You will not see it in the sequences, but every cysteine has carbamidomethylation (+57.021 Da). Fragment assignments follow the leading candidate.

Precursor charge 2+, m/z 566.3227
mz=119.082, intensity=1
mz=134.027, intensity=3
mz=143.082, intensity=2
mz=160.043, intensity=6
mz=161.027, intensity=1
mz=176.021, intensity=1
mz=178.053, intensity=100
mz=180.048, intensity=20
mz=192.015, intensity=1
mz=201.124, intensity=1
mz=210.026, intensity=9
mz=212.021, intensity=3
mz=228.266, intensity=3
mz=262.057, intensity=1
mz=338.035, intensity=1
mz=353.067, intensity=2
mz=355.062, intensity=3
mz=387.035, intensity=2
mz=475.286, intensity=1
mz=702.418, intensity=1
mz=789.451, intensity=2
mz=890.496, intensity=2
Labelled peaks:
475.286 → y4
702.418 → y7 +GAV
789.451 → y8 +S
890.496 → y9 +T
143.082 → b2 +AA
Ranked matches:
1. AAVTSGAVVQTK: 90%
Formula: C48H86N14O17 | Error: +1.2 ppm | Bonds covered: 5 of 11 | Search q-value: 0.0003 | Measured neutral mass: 1130.631 Da

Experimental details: Taxonomy: Temnothorax nylanderi. For digestion, trypsin was used. Instrument = Q Exactive HF; fragmentation = HCD.